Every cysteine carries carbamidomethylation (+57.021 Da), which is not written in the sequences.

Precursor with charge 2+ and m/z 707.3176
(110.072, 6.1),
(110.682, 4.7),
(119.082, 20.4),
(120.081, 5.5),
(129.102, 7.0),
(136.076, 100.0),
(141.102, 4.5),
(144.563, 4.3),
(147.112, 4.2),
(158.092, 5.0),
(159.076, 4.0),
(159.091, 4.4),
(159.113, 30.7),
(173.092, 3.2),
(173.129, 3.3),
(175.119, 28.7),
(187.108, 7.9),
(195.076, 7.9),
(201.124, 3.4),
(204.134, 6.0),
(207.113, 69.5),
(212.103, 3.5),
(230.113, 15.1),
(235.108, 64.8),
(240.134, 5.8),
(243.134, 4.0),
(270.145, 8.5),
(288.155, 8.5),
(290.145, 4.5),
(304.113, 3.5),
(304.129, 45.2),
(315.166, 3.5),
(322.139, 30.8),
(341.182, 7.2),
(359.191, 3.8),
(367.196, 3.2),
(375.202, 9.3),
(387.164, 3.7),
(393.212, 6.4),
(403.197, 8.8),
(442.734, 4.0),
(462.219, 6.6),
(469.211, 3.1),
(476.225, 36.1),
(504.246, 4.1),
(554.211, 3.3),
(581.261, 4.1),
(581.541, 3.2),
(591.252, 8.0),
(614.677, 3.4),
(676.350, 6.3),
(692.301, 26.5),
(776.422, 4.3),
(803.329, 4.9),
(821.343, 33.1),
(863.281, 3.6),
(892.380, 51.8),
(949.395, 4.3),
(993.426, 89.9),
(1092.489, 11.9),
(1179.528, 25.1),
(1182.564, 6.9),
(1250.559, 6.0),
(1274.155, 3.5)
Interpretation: YASVTAETDWDR [0.99]
Calculated monoisotopic mass: 1412.6208 Da | Bonds covered: 11 of 11 | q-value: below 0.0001
Explained peaks: 175.119 y1; 290.145 y2; 476.225 y3; 591.252 y4; 692.301 y5; 821.343 y6; 892.380 y7; 993.426 y8; 1092.489 y9; 1179.528 y10; 1250.559 y11; 235.108 b2; 322.139 b3; 158.092 y1-NH3; 803.329 y6-H2O; 581.261 y10-H2O^2+; 304.129 b3-H2O; 403.197 b4-H2O; 504.246 b5-H2O; 207.113 a2; 159.076 AS internal; 159.113 SV-CO internal; 173.092 TA internal; 173.129 VT-CO internal; 187.108 SV internal; 201.124 VT internal; 270.145 SVT-H2O internal; 288.155 SVT internal; 359.191 ASVT internal; 136.076 Y immonium; 159.091 W immonium

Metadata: The sample analysed here came from Dicentrarchus labrax. Conditions of this sample: material: liver; time: 85 days of feeding. Proteins were cut into peptides with trypsin. The measurements were made on Q Exactive.